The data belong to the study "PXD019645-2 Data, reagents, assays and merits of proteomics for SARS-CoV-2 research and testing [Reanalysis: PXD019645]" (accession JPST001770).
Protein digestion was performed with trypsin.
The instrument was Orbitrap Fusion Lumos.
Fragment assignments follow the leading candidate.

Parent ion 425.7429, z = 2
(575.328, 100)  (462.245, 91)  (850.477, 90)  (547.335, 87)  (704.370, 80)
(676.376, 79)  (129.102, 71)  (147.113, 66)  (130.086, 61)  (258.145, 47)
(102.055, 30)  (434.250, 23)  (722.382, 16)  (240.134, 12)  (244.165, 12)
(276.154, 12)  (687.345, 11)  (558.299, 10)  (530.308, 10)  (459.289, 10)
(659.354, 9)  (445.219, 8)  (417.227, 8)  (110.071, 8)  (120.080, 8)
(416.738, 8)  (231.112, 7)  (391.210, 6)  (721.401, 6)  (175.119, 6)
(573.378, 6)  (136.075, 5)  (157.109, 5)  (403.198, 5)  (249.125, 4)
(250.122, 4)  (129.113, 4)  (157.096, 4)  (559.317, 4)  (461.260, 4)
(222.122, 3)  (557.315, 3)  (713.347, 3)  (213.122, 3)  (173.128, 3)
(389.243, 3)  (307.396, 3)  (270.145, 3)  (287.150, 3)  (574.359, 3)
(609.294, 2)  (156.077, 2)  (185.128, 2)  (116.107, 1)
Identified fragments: 147.113 y_1, 276.154 y_2, 391.210 b_3, 462.245 b_4, 575.328 b_5, 704.370 b_6, 129.102 y_1-H2O, 130.086 y_1-NH3, 258.145 y_2-H2O, 287.150 b_2-NH3, 445.219 b_4-NH3, 557.315 b_5-H2O, 558.299 b_5-NH3, 687.345 b_6-NH3, 129.113 a_1, 434.250 a_4, 547.335 a_5, 676.376 a_6, 416.738 p-H2O++, 417.227 p-NH3++, 850.477 p, 185.128 internal AL, 102.055 imm(E), 120.080 imm(F)
Top hit: RFSALEK
Confidence in the match: high
Modifications: none
Molecular formula: C38H63N11O11
Monoisotopic mass: 849.4709 Da
Bond coverage: 4 of 6
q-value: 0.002
Order taken from the database: R1-S3